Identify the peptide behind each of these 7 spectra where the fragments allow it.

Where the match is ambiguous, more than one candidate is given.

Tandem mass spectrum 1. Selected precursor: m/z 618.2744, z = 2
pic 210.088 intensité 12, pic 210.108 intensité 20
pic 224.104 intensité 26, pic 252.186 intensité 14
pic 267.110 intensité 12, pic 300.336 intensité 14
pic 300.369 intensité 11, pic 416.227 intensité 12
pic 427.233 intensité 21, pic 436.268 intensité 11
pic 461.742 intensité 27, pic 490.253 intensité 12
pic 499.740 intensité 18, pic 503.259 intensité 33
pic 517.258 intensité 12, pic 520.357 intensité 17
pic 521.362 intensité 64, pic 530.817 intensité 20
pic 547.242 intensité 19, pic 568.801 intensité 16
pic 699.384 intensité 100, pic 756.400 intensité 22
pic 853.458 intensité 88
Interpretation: NTS[Phospho]PGPVSSPGR (0.95) / NT[Phospho]SPGPVSSPGR (0.05)
Too few site-determining ions to place the modification firmly.
Matched peaks (best match):
416.23	y4
427.23	y9++
461.74	y10-H3PO4++
503.26	y5
699.38	y7
756.40	y8
853.46	y9

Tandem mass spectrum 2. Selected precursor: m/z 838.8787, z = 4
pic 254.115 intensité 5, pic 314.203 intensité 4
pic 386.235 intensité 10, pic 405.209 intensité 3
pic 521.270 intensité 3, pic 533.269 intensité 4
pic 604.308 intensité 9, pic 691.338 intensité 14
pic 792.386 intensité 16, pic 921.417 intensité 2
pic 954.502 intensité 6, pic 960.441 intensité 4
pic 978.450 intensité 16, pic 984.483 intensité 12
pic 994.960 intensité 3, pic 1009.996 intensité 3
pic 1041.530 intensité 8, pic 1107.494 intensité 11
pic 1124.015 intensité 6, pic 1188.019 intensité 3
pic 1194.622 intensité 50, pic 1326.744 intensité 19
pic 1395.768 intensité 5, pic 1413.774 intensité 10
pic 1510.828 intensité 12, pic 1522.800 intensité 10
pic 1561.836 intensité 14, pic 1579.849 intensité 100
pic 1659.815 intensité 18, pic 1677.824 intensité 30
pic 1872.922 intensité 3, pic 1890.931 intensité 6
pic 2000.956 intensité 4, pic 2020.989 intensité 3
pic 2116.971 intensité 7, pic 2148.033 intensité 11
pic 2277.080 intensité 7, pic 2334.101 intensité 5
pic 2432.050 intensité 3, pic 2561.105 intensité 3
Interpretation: SDSIRPALNSPVERPS[Phospho]SDQEEGETSAQTER (0.55) / SDSIRPALNSPVERPSS[Phospho]DQEEGETSAQTER (0.30)
Too few site-determining ions to place the modification firmly.
Matched peaks (best match):
405.21	y3
521.27	b10++
533.27	y4
604.31	y5
691.34	y6
792.39	y7
954.50	b9
960.44	y9-H2O
978.45	y9
994.96	b18++
1010.00	b19-H3PO4++
1041.53	b10
1107.49	y10
1188.02	b21++
1522.80	b14
1890.93	b18-H3PO4
2116.97	b19
2148.03	b20-H3PO4
2277.08	b21-H3PO4
2334.10	b22-H3PO4
2432.05	b22
2561.11	b23

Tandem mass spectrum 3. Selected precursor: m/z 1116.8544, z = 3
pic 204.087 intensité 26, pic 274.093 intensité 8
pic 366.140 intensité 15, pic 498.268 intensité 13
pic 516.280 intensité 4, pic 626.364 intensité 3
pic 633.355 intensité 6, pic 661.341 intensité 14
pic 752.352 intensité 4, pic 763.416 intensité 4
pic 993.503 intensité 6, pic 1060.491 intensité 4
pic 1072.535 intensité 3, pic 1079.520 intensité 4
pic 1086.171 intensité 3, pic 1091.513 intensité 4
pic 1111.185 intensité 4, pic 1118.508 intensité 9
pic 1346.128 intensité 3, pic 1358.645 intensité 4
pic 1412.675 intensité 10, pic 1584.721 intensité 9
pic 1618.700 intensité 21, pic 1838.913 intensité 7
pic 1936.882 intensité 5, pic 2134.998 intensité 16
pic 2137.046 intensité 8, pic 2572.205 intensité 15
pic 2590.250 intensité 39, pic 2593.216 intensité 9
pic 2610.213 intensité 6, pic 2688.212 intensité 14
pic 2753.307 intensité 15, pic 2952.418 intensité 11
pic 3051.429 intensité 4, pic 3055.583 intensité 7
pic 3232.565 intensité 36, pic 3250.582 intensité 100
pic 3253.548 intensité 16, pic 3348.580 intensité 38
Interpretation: LNAPQHPPVDVEDGDGSSQSSSALVHKPS[Phospho]ANK (0.45) / LNAPQHPPVDVEDGDGSSQSSS[Phospho]ALVHKPSANK (0.10) / LNAPQHPPVDVEDGDGSSQSS[Phospho]SALVHKPSANK (0.10) / LNAPQHPPVDVEDGDGSSQS[Phospho]SSALVHKPSANK (0.10)
Too few site-determining ions to place the modification firmly.
Matched peaks (best match):
498.27	y5-H3PO4
626.36	y6-H3PO4
661.34	b6
763.42	y7-H3PO4
1091.51	y22-H3PO4++
1111.19	parent-NH3+++
1412.68	b13
1584.72	b15
1838.91	y19-H3PO4
1936.88	y19
2590.25	y26-H3PO4
2688.21	y26
2753.31	b27
2952.42	y29-H3PO4

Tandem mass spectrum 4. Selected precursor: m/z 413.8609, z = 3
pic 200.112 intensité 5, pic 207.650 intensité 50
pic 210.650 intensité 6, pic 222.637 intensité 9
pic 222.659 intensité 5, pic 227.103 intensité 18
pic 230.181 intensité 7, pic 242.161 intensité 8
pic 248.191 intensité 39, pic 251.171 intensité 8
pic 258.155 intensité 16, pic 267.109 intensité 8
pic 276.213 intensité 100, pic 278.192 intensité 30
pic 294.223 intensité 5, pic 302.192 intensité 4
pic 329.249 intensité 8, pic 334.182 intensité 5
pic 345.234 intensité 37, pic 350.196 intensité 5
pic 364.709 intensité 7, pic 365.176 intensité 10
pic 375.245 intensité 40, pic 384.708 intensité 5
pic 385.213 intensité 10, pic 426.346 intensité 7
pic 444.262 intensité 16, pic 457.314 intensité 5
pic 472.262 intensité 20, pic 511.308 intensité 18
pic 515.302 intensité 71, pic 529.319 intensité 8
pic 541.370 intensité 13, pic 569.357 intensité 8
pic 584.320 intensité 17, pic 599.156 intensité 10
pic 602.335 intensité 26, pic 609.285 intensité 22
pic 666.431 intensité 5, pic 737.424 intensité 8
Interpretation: none found

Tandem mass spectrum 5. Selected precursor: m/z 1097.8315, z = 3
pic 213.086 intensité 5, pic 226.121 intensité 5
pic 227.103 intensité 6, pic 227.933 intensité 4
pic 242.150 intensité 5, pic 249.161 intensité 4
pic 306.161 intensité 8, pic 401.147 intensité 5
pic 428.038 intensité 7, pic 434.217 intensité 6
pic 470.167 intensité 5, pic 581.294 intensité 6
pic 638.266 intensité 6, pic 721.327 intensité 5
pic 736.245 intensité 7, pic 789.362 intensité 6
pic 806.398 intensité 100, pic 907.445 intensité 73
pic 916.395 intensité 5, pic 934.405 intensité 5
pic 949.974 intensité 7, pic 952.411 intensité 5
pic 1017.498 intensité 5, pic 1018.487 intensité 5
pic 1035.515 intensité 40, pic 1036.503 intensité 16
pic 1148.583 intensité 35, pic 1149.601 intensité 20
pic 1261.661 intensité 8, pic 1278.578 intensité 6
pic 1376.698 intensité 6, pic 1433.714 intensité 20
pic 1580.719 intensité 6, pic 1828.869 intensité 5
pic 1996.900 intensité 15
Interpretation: VASSSSGNNFLSGSPAS[Phospho]PMGDILQTPQFQMR (0.75) / VASSSSGNNFLSGS[Phospho]PASPMGDILQTPQFQMR (0.05)
Too few site-determining ions to place the modification firmly.
Matched peaks (best match):
226.12	int(PQ)
242.15	int(LQ)
306.16	y2
401.15	int(PMGD)
434.22	y3
581.29	y4
789.36	y6-NH3
806.40	y6
907.45	y7
934.41	b10-NH3
949.97	y17-H3PO4++
1017.50	y8-H2O
1018.49	y8-NH3
1035.52	y8
1148.58	y9
1261.66	y10
1278.58	b14-NH3
1376.70	y11
1433.71	y12
1996.90	y17

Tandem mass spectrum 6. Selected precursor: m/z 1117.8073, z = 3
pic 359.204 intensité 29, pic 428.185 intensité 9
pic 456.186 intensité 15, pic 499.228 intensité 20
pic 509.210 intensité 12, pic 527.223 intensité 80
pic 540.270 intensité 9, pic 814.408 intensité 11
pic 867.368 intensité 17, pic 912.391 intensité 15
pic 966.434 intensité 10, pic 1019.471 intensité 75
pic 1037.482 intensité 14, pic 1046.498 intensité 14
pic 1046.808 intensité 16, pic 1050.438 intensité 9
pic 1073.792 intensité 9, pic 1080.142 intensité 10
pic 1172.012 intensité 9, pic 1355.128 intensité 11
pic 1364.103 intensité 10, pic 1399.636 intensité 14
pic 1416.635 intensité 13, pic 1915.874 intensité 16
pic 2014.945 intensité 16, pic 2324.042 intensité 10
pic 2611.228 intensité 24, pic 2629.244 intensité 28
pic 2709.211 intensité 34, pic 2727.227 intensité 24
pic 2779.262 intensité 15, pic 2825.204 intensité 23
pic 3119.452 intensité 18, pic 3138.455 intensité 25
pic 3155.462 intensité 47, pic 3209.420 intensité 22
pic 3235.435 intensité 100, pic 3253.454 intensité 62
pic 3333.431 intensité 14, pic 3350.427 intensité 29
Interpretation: SGSSHAPQDVSLSYPQHHVGNSS[Phospho]PTSTS[Phospho]PSR (0.50) / SGSSHAPQDVSLSYPQHHVGNS[Phospho]SPTSTS[Phospho]PSR (0.10) / SGSSHAPQDVSLSYPQHHVGNSS[Phospho]PTS[Phospho]TSPSR (0.10)
Too few site-determining ions to place the modification firmly.
Matched peaks (best match):
359.20	y3
456.19	b5
499.23	a6
509.21	b6-H2O
527.22	b6
814.41	y8-H3PO4
867.37	b9
912.39	y8
966.43	b10
1416.64	b14
1915.87	b18
2014.95	b19
2727.23	y25-H3PO4
2825.20	y25

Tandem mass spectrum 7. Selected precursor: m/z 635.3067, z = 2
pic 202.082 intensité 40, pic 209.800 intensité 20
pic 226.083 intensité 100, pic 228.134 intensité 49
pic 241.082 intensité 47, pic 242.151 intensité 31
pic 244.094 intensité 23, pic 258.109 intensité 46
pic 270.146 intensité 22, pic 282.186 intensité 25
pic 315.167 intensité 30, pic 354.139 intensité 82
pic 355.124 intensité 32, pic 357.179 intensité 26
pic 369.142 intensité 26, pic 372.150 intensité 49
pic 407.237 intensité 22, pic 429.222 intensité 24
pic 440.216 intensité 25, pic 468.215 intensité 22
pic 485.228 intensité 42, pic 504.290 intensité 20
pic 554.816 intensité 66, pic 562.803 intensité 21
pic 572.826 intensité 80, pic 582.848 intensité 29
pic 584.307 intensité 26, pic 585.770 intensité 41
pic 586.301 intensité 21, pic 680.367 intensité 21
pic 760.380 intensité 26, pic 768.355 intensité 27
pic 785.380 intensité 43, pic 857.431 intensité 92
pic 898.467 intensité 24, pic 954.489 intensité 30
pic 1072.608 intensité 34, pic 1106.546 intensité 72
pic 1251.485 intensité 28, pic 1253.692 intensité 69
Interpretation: unassigned

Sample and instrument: Sample source (organism): Homo sapiens. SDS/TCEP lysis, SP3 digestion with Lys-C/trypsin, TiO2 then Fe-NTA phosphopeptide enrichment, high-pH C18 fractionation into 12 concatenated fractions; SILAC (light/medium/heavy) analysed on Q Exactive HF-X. Proteins were digested with trypsin. The instrument was Q Exactive HF-X. Multiply charged fragments may be listed at their singly charged m/z, since the data were charge-deconvoluted.